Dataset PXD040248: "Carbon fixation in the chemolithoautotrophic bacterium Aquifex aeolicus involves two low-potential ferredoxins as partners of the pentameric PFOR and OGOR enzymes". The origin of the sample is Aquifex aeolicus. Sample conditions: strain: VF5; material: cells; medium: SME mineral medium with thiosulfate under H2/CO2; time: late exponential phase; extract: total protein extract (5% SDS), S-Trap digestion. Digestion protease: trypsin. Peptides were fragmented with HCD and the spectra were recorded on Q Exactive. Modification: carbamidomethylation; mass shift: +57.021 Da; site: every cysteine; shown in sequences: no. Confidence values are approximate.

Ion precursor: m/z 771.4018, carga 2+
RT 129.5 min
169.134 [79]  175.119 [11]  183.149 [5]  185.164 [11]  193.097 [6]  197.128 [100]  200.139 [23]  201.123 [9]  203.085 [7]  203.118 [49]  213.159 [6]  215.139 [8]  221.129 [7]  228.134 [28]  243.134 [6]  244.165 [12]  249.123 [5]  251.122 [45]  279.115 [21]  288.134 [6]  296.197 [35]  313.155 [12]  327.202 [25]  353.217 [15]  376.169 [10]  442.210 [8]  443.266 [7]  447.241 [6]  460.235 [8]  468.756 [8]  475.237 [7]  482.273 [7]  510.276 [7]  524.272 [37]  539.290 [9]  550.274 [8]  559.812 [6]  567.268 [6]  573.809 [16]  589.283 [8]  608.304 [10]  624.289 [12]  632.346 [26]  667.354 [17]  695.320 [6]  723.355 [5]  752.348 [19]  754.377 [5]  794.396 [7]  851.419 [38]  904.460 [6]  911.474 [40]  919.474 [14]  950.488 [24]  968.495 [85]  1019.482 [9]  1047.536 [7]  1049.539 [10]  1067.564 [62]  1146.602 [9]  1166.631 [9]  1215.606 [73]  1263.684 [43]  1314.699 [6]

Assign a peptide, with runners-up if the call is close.
* FMPVVGPFGAGHQVV | near certain

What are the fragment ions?
251.122 = a2 | 279.115 = b2 | 296.197 = internal-PVV | 327.202 = y3-H2O | 353.217 = internal-PVVG | 376.169 = b3 | 447.241 = a4 | 475.237 = b4 | 482.273 = y4 | 539.290 = y5 | 567.268 = internal-PFGAGH | 632.346 = y13^2 | 667.354 = y7 | 911.474 = y9 | 968.495 = y10 | 1067.564 = y11 | 1166.631 = y12 | 1263.684 = y13

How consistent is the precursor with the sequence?
Error in ppm: +1.9 (calculated m/z 771.4003).

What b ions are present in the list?
b2, b3 and b4.

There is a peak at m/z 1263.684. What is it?
At m/z 1263.684 the ion is y13, which denotes the last 13 residues (PVVGPFGAGHQVV), charge 1+.